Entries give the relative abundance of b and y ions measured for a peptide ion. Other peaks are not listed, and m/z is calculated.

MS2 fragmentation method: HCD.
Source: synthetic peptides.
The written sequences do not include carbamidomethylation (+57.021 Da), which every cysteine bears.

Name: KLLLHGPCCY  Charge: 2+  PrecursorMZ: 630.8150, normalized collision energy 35
1) 182.081  999 "y1"
2) 793.276  696 "y6"
3) 342.112  666 "y2"
4) 656.217  575 "y5"
5) 605.413  515 "b5"
6) 599.195  424 "y4"
7) 1019.444  363 "y8"
8) 242.186  272 "b2"
9) 919.518  272 "b8"
10) 460.263  212 "b8++"
11) 540.278  212 "b9++"
12) 906.360  212 "y7"
13) 1132.528  212 "y9"
14) 355.270  182 "b3"
15) 468.354  182 "b4"
16) 502.142  182 "y3"
17) 662.435  151 "b6"
18) 331.721  30 "b6++"

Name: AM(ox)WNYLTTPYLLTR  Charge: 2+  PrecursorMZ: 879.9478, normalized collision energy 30
1) 964.546  999 "y8"
2) 1077.630  729 "y9"
3) 762.451  669 "y6"
4) 219.080  509 "b2"
5) 863.499  390 "y7"
6) 1240.694  370 "y10"
7) 1354.737  270 "y11"
8) 682.265  180 "b5"
9) 1540.816  160 "y12"
10) 405.159  110 "b3"
11) 519.202  110 "b4"
12) 276.167  100 "y2"
13) 389.251  100 "y3"
14) 175.119  80 "y1"
15) 502.335  50 "y4"
16) 665.398  40 "y5"
17) 795.349  40 "b6"

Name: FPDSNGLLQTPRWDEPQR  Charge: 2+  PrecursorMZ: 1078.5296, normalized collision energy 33
1) 898.956  999 "y15++"
2) 529.273  809 "y4"
3) 400.230  476 "y3"
4) 956.469  285 "y16++"
5) 175.119  190 "y1"
6) 1627.786  190 "b14"
7) 798.418  48 "y13++"

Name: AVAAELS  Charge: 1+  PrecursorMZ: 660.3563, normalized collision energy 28
1) 555.314  999 "b6"
2) 442.230  919 "b5"
3) 313.187  310 "b4"
4) 242.150  230 "b3"
5) 490.251  110 "y5"
6) 219.134  100 "y2"
7) 348.177  100 "y3"
8) 419.214  90 "y4"
9) 171.113  70 "b2"
10) 106.050  30 "y1"